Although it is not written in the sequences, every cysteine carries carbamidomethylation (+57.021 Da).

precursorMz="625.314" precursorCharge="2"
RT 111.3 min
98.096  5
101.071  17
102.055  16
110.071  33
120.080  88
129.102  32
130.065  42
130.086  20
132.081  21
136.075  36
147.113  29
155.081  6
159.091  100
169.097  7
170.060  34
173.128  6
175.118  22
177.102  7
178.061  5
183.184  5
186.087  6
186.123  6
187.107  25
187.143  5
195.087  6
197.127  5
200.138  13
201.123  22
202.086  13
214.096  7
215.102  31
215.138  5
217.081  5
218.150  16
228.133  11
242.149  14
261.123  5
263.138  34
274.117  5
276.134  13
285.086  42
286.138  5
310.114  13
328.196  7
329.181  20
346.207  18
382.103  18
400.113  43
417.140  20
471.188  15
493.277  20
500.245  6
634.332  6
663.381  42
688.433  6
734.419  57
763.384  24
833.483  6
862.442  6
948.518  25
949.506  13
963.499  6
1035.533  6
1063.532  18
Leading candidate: WDDVAGLFQAK (very strong, 99%)
Modifications: none | Theoretical neutral mass: 1248.6139 Da | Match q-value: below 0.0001 | Observed mass: 1248.613 Da | Residues whose order the peaks leave open: G6-L7
Peak identities: 147.113 = y1 +K, 218.150 = y2 +A, 346.207 = y3 +Q, 493.277 = y4 +F, 663.381 = y6 +GL, 734.419 = y7 +A, 833.483 = y8 +V, 948.518 = y9 +D, 1063.532 = y10 +D, 417.140 = b3 +WDD, 129.102 = y1-H2O, 130.086 = y1-NH3, 200.138 = y2-H2O, 201.123 = y2-NH3, 328.196 = y3-H2O, 329.181 = y3-NH3, 274.117 = a2, 187.107 = DV-CO internal, 215.102 = DV internal, 228.133 = VAG internal, 242.149 = AGL internal, 276.134 = FQ internal, 286.138 = DVA internal, 101.071 = immonium Q, 120.080 = immonium F, 159.091 = immonium W

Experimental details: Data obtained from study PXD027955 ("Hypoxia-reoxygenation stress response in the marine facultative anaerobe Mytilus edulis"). Species: Mytilus edulis. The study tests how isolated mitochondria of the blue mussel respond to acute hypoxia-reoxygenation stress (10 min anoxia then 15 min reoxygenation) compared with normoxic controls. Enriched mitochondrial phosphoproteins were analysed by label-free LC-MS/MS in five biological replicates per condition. Experimental condition: material: digestive gland mitochondria; extract: phosphoprotein enrichment; treatment: normoxic control. The proteins had been digested by trypsin. The peptides were measured on Q Exactive.